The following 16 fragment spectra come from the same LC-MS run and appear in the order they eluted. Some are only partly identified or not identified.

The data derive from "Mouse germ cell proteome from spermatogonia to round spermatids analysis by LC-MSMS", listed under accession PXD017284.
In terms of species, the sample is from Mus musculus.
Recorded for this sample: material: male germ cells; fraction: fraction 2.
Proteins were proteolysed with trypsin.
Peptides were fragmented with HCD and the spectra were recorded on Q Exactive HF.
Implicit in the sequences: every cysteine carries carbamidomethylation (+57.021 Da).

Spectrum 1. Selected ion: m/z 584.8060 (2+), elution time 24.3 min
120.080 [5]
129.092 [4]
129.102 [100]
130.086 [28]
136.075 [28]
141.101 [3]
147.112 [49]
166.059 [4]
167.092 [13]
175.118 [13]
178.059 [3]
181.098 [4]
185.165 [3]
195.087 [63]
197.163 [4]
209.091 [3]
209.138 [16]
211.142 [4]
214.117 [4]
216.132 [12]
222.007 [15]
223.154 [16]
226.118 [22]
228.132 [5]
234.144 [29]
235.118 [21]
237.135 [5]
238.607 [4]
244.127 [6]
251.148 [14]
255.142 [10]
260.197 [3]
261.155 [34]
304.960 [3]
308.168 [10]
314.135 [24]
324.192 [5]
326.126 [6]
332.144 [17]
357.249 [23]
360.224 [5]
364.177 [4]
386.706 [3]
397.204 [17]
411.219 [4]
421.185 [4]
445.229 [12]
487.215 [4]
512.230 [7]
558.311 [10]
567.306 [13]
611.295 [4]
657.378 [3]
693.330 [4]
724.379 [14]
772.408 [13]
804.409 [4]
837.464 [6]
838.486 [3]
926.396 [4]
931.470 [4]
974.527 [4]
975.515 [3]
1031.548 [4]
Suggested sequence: HGHILVDYSK [0.99]
Explained intensity: 64% | Measured neutral mass: 1167.597 Da
Marked peaks: 147.112 y1, 234.144 y2, 397.204 y3, 512.230 y4, 611.295 y5, 724.379 y6, 837.464 y7, 974.527 y8, 1031.548 y9, 195.087 b2, 332.144 b3, 445.229 b4, 558.311 b5, 657.378 b6, 772.408 b7, 386.706 b7++, 129.102 y1-H2O, 130.086 y1-NH3, 216.132 y2-H2O, 314.135 b3-H2O, 167.092 a2, 223.154 HI-CO internal, 251.148 HI internal, 308.168 GHI internal, 136.075 imm(Y)

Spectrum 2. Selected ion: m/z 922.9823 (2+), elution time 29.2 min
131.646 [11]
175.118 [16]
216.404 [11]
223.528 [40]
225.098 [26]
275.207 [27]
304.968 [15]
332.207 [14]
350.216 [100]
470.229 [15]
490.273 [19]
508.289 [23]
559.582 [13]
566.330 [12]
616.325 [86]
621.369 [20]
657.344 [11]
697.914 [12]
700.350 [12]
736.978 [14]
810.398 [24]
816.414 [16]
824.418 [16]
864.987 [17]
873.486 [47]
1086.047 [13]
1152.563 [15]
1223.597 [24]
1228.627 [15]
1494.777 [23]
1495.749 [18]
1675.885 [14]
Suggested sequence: LVHSALANLDGHPEDKK via the M+1 peak [0.99]
Explained intensity: 58% | Measured neutral mass: 1843.950 Da (M+1 peak)
Marked peaks: 275.207 y2, 616.325 y5, 810.398 y7, 1152.563 y10, 1223.597 y11, 1494.777 y14, 816.414 y15++, 350.216 b3, 508.289 b5, 621.369 b6, 1228.627 b12, 332.207 b3-H2O, 490.273 b5-H2O, 225.098 HS internal

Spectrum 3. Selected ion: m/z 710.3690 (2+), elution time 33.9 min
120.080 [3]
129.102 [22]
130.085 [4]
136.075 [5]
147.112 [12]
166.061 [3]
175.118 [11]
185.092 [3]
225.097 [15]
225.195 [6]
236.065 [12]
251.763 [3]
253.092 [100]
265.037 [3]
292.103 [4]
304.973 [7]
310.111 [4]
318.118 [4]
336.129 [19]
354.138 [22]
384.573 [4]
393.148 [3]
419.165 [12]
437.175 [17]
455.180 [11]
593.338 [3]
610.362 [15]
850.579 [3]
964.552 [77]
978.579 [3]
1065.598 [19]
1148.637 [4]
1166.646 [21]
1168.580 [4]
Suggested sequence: DHTTPGTVPAGPLR via the M+1 peak [0.90]
Explained intensity: 71% | Measured neutral mass: 1418.723 Da (M+1 peak)
Marked peaks: 175.118 y1, 610.362 y6, 964.552 y10, 1065.598 y11, 1166.646 y12, 253.092 b2, 354.138 b3, 593.338 y6-NH3, 1148.637 y12-H2O, 336.129 b3-H2O, 437.175 b4-H2O, 225.097 a2

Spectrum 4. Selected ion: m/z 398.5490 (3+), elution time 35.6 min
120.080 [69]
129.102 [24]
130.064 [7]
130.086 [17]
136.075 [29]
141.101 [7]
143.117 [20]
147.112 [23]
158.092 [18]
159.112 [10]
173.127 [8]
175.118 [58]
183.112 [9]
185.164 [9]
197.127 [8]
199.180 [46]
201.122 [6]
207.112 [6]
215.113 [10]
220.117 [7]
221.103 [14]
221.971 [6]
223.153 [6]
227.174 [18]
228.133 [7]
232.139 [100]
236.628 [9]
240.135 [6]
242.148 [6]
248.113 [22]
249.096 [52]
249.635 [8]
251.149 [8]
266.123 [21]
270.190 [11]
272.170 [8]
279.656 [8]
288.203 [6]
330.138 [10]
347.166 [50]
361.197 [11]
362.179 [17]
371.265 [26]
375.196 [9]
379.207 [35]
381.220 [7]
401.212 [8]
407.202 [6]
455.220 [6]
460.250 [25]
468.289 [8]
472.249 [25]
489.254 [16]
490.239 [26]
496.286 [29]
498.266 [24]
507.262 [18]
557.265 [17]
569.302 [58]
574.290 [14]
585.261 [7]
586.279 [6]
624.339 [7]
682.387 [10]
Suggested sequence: QHIQINLN(deam)GR [0.99]
Explained intensity: 46% | Measured neutral mass: 1192.625 Da
Marked peaks: 175.118 y1, 232.139 y2, 347.166 y3, 460.250 y4, 574.290 y5, 266.123 b2, 379.207 b3, 507.262 b4, 158.092 y1-NH3, 215.113 y2-NH3, 330.138 y3-NH3, 557.265 y5-NH3, 248.113 b2-H2O, 249.096 b2-NH3, 361.197 b3-H2O, 362.179 b3-NH3, 489.254 b4-H2O, 490.239 b4-NH3, 223.153 HI-CO internal, 228.133 IN internal, 242.148 IQ internal, 251.149 HI internal

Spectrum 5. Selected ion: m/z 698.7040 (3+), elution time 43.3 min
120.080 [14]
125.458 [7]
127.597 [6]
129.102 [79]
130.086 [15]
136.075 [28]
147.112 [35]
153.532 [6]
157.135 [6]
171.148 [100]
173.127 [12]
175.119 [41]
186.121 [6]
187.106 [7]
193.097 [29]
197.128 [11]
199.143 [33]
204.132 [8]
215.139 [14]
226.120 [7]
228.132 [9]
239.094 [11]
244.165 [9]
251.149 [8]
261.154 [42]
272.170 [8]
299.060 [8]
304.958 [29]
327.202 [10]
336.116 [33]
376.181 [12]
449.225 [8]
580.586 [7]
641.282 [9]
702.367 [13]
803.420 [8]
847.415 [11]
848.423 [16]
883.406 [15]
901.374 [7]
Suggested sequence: VVSISSEHLEPITPTKN(deam)NK [0.70]; else VVSISSEHLEPITPTKNN(deam)K [0.20]
The site of the modification is ambiguous.
Measured neutral mass: 2093.090 Da
Marked peaks (first sequence): 147.112 y1, 261.154 y2, 376.181 y3, 803.420 y7, 848.423 y15++, 199.143 b2, 702.367 b7, 129.102 y1-H2O, 130.086 y1-NH3, 171.148 a2, 327.202 PTK internal

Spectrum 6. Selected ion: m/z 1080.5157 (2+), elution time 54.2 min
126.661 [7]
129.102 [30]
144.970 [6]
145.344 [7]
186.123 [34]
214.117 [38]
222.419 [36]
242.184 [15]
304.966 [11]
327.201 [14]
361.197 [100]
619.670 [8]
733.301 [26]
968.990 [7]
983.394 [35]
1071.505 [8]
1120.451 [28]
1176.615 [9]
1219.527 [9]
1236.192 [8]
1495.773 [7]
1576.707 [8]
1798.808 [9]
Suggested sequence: NVLKEENIVHSYPCDWR via the M+1 peak [0.90]
Explained intensity: 71% | Measured neutral mass: 2159.017 Da (M+1 peak)
Marked peaks: 361.197 y2, 733.301 y5, 983.394 y7, 1120.451 y8, 1219.527 y9, 214.117 b2, 327.201 b3, 1176.615 b10, 1798.808 b15, 186.123 a2, 1071.505 parent-NH3++, 242.184 LK internal

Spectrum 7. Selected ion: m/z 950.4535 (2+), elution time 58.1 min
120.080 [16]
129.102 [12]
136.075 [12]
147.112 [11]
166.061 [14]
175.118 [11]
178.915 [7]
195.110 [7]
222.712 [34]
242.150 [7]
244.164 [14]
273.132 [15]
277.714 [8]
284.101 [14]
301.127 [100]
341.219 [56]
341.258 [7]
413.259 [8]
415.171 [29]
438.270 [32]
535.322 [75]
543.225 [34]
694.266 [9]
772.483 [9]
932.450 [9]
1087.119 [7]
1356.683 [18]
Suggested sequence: YHNQPEFDVFSPPPPK via the M+1 peak [0.99]
Explained intensity: 75% | Measured neutral mass: 1898.892 Da (M+1 peak)
Marked peaks: 147.112 y1, 244.164 y2, 341.219 y3, 438.270 y4, 535.322 y5, 1356.683 y12, 301.127 b2, 415.171 b3, 543.225 b4, 129.102 y1-H2O, 273.132 a2, 195.110 PP internal, 120.080 imm(F), 136.075 imm(Y)

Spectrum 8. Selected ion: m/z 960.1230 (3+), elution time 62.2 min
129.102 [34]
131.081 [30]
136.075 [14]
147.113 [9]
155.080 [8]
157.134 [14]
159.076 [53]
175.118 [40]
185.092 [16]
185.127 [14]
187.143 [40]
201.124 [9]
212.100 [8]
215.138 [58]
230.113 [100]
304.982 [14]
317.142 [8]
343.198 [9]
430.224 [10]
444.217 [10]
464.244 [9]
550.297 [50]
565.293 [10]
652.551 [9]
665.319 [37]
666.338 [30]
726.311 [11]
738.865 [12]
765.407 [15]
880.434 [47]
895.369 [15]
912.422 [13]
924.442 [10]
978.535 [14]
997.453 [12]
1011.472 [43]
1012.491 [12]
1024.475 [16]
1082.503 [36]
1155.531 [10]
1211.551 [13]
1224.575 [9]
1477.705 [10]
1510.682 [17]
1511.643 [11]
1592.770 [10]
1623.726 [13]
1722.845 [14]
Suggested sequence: not identified
Measured neutral mass: 2877.347 Da

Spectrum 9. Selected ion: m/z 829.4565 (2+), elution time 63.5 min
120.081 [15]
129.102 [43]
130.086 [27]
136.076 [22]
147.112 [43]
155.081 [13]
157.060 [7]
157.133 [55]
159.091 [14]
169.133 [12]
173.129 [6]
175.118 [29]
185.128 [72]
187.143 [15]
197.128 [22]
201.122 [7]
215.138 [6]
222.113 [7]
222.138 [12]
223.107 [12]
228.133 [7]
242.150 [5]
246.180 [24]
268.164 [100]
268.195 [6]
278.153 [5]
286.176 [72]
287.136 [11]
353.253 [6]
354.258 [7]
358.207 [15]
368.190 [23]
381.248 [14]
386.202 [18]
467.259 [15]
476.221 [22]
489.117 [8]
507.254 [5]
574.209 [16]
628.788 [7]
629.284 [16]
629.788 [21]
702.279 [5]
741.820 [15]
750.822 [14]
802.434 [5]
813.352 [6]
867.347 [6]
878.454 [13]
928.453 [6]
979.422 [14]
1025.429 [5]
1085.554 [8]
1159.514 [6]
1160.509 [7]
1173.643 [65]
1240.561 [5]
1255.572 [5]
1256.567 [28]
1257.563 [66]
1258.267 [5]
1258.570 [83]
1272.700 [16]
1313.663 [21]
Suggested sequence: GTAGVVPVVPGEVEVVK with a sodium ion in place of a proton (+21.982 Da) (unlocalised) [0.90]
Measured neutral mass: 1656.898 Da
Marked peaks: 147.112 y1, 246.180 y2, 878.454 y8, 1173.643 y11, 1272.700 y12, 287.136 b4, 386.202 b5, 1085.554 b12, 1313.663 b14, 129.102 y1-H2O, 130.086 y1-NH3, 368.190 b5-H2O, 467.259 b6-H2O, 358.207 a5, 228.133 AGV internal

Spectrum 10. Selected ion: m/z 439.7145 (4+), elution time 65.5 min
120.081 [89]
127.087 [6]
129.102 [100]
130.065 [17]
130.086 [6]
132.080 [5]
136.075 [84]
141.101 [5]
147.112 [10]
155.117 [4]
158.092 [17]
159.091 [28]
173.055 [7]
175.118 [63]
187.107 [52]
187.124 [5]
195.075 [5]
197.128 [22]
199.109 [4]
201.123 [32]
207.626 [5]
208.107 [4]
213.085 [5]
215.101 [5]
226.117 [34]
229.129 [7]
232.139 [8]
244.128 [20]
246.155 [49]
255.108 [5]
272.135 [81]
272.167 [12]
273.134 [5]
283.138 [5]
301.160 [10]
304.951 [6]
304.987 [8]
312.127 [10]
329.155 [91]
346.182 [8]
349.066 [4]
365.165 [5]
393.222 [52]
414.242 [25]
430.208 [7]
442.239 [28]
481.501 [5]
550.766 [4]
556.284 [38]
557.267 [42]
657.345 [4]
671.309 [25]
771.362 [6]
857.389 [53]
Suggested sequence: RN(deam)GIDVDKWDYFAR [0.90]
Explained intensity: 73% | Measured neutral mass: 1754.829 Da
Marked peaks: 175.118 y1, 246.155 y2, 393.222 y3, 556.284 y4, 671.309 y5, 857.389 y6, 550.766 y8++, 272.135 b2, 329.155 b3, 442.239 b4, 557.267 b5, 771.362 b7, 158.092 y1-NH3, 229.129 y2-NH3, 255.108 b2-NH3, 312.127 b3-NH3, 301.160 a3, 414.242 a4, 173.055 N(deam)G internal, 187.107 DV-CO internal, 215.101 DV internal, 244.128 DK internal, 430.208 DKW internal, 120.081 imm(F), 136.075 imm(Y), 159.091 imm(W)

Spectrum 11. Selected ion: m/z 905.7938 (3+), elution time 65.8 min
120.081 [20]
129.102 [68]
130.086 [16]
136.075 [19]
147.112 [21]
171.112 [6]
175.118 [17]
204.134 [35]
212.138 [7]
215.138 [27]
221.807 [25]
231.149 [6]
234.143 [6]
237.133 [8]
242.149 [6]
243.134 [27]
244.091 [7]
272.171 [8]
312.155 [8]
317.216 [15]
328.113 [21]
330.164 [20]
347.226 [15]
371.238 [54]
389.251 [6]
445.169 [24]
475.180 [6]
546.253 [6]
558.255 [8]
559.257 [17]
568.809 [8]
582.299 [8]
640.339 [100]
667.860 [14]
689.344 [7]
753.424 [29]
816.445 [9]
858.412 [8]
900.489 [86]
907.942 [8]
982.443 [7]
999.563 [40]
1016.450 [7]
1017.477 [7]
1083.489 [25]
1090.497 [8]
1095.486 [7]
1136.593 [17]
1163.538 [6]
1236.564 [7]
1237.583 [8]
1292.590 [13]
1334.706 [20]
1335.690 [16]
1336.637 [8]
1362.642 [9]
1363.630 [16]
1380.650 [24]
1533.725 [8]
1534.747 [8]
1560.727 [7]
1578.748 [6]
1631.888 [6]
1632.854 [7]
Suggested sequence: LESLESADHTPTVPTHVFIPGDVPR via the M+1 peak [0.99]
Explained intensity: 55% | Measured neutral mass: 2714.360 Da (M+1 peak)
Marked peaks: 175.118 y1, 272.171 y2, 371.238 y3, 640.339 y6, 753.424 y7, 900.489 y8, 999.563 y9, 568.809 y10++, 1334.706 y12, 667.860 y12++, 1631.888 y15, 816.445 y15++, 243.134 b2, 330.164 b3, 982.443 b9, 1083.489 b10, 1380.650 b13, 1578.748 b15, 858.412 b16++, 907.942 b17++, 312.155 b3-H2O, 1362.642 b13-H2O, 1560.727 b15-H2O, 215.138 a2, 237.133 HV internal, 582.299 PTHVF internal, 120.081 imm(F)

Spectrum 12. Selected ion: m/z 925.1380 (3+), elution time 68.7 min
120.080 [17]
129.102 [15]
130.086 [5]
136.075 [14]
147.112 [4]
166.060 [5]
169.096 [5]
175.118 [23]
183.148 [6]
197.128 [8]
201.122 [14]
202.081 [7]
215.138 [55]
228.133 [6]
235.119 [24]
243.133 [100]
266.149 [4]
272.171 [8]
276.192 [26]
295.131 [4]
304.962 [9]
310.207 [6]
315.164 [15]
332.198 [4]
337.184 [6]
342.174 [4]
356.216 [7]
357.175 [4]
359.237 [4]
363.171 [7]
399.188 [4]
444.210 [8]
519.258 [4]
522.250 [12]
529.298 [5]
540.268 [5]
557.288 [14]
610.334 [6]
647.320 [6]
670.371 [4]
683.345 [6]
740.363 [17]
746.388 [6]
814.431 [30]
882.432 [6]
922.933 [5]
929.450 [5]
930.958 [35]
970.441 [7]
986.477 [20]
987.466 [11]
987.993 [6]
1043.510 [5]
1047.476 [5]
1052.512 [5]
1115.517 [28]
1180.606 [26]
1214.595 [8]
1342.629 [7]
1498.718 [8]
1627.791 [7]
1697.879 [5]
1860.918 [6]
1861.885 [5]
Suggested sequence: LELSNLEIPHQGVQVEGDGFNHAIR via the M+1 peak [0.99]
Explained intensity: 63% | Measured neutral mass: 2772.392 Da (M+1 peak)
Marked peaks: 175.118 y1, 359.237 y3, 610.334 y5, 814.431 y7, 929.450 y8, 986.477 y9, 1115.517 y10, 1214.595 y11, 1342.629 y12, 1498.718 y14, 882.432 y16++, 1860.918 y17, 930.958 y17++, 243.133 b2, 356.216 b3, 557.288 b5, 670.371 b6, 1043.510 y19-NH3++, 540.268 b5-NH3, 215.138 a2, 529.298 a5, 201.122 LS internal, 202.081 SN internal, 228.133 NL internal, 235.119 PH internal, 315.164 LSN internal, 357.175 NLE internal, 647.320 PHQGVQ internal, 120.080 imm(F)

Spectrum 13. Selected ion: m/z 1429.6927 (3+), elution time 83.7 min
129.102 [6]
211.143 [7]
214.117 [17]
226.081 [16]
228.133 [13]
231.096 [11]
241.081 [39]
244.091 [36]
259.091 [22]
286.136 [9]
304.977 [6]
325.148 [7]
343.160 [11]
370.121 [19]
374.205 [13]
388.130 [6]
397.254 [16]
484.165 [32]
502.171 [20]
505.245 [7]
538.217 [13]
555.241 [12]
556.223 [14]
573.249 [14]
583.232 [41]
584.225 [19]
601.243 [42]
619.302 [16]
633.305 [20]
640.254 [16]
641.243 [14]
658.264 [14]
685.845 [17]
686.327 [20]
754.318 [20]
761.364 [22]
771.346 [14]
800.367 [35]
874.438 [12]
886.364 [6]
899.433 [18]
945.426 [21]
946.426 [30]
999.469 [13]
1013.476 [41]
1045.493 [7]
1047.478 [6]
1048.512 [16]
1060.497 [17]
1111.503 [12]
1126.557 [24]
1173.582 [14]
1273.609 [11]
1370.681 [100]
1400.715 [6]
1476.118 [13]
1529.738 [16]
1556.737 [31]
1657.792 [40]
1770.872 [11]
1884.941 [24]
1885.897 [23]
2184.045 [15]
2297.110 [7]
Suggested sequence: EEENVGIDITQPLYMQQLGEINITGEPFLNVNCEHIK via the M+2 peak [0.85]; else none of these [0.15]
Explained intensity: 74% | Measured neutral mass: 4286.056 Da (M+2 peak)
Marked peaks: 397.254 y3, 686.327 y5, 800.367 y6, 899.433 y7, 1013.476 y8, 1126.557 y9, 1370.681 y11, 685.845 y11++, 1556.737 y13, 1657.792 y14, 1770.872 y15, 2184.045 y19, 259.091 b2, 388.130 b3, 502.171 b4, 601.243 b5, 658.264 b6, 771.346 b7, 886.364 b8, 999.469 b9, 129.102 y1-H2O, 241.081 b2-H2O, 370.121 b3-H2O, 484.165 b4-H2O, 583.232 b5-H2O, 640.254 b6-H2O, 641.243 b6-NH3, 754.318 b7-NH3, 231.096 a2, 573.249 a5, 211.143 PL internal, 214.117 NV internal, 226.081 EN-H2O internal, 228.133 IN internal, 244.091 EN internal, 286.136 GID internal, 325.148 ENV-H2O internal, 343.160 ENV internal, 374.205 PLY internal, 505.245 PLYM internal, 633.305 PLYMQ internal, 761.364 PLYMQQ internal

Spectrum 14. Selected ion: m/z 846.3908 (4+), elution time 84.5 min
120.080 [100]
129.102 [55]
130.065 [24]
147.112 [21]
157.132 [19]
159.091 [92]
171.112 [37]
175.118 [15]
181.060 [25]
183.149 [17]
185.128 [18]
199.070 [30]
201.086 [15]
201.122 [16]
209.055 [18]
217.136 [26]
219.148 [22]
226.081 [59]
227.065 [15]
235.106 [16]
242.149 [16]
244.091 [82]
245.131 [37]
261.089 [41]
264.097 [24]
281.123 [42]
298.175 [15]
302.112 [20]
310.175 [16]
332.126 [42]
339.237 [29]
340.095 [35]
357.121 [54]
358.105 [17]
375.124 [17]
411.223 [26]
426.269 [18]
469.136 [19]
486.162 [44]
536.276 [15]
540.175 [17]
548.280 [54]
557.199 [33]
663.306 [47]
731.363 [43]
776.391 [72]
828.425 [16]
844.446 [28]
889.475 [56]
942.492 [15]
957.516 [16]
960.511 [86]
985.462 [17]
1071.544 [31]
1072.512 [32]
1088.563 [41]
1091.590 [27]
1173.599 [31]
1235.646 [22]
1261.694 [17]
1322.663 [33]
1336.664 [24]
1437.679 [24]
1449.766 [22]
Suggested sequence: ENMEAISPLKN(deam)GMVEDWDSFQAILDHTYK [0.85]; else none of these [0.15]
Explained intensity: 66% | Measured neutral mass: 3381.534 Da
Marked peaks: 147.112 y1, 310.175 y2, 411.223 y3, 548.280 y4, 663.306 y5, 776.391 y6, 889.475 y7, 960.511 y8, 1088.563 y9, 1235.646 y10, 1322.663 y11, 244.091 b2, 985.462 b9, 129.102 y1-H2O, 942.492 y8-H2O, 1071.544 y9-NH3, 536.276 y9-NH3++, 226.081 b2-H2O, 227.065 b2-NH3, 357.121 b3-H2O, 358.105 b3-NH3, 486.162 b4-H2O, 557.199 b5-H2O, 157.132 AI-CO internal, 185.128 AI internal, 201.086 EA internal, 201.122 IS internal, 235.106 SF internal, 261.089 ME internal, 298.175 ISP internal, 302.112 DW internal, 332.126 MEA internal, 339.237 PLK internal, 426.269 SPLK internal, 120.080 imm(F), 159.091 imm(W)

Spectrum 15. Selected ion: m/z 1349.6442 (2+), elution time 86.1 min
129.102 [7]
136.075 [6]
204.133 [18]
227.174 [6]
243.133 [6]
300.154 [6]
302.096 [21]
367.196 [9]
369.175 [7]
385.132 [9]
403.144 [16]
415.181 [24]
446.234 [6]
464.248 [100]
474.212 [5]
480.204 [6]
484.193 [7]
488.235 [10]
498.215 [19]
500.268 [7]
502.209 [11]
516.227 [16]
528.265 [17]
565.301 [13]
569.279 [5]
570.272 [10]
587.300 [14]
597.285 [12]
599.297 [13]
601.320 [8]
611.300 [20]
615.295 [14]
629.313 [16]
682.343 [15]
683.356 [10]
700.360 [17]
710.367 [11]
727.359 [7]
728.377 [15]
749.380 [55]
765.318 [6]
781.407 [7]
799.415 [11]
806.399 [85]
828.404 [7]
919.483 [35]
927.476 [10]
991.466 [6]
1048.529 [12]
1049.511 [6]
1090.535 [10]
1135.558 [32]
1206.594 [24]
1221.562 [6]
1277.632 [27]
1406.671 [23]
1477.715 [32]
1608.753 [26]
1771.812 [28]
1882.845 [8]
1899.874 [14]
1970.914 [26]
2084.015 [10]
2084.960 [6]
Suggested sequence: VTN(deam)GELLAQYMAEAASELGPSTPYGK [0.90]
Explained intensity: 74% | Measured neutral mass: 2697.274 Da
Marked peaks: 204.133 y2, 367.196 y3, 464.248 y4, 565.301 y5, 749.380 y7, 806.399 y8, 919.483 y9, 1048.529 y10, 1135.558 y11, 1206.594 y12, 1277.632 y13, 1406.671 y14, 1477.715 y15, 1608.753 y16, 1771.812 y17, 1899.874 y18, 1970.914 y19, 502.209 b5, 615.295 b6, 728.377 b7, 799.415 b8, 927.476 b9, 1090.535 b10, 129.102 y1-H2O, 446.234 y4-H2O, 1882.845 y18-NH3, 597.285 b6-H2O, 710.367 b7-H2O, 781.407 b8-H2O, 587.300 a6, 227.174 LL internal, 243.133 EL internal, 300.154 GEL internal, 302.096 N(deam)GE internal, 403.144 TN(deam)GE internal, 415.181 N(deam)GEL internal, 136.075 imm(Y)

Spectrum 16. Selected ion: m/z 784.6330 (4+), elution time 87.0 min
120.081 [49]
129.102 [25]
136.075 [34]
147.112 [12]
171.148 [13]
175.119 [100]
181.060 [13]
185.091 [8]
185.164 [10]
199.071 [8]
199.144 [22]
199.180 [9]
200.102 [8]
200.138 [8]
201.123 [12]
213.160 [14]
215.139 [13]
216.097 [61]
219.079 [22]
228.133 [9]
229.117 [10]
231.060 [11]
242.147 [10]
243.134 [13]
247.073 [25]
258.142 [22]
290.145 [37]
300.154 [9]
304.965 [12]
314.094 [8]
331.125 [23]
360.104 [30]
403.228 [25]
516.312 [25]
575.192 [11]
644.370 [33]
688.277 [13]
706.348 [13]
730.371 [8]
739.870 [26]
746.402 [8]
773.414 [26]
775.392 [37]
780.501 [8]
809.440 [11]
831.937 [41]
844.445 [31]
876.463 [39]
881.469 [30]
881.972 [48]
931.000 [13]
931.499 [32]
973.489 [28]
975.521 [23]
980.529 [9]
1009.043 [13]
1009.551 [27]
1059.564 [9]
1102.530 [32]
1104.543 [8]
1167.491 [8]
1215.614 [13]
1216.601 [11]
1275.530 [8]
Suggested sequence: SQDDEIGDGTTGVVVLAGALLEEAEQLLDR and a sodium ion in place of a proton (+21.982 Da), position not fixed by the fragments [0.90]
Measured neutral mass: 3134.503 Da
Marked peaks: 175.119 y1, 290.145 y2, 403.228 y3, 516.312 y4, 644.370 y5, 773.414 y6, 844.445 y7, 973.489 y8, 739.870 y13++, 775.392 y14++, 831.937 y15++, 881.469 y16++, 931.000 y17++, 980.529 y18++, 1009.043 y19++, 1059.564 y20++, 216.097 b2, 331.125 b3, 575.192 b5, 688.277 b6, 1275.530 b13, 1215.614 y24-H2O++, 199.071 b2-NH3, 314.094 b3-NH3, 171.148 VV-CO internal, 185.164 VL-CO internal, 199.144 VV internal, 200.102 AGA internal, 201.123 LD-CO internal, 213.160 VL internal, 215.139 EI-CO internal, 229.117 LD internal, 231.060 DD internal, 242.147 QL internal, 243.134 EI internal, 258.142 TGV internal, 300.154 EIG internal, 360.104 DDE internal, 881.972 y16++ M+1, 1009.551 y19++ M+1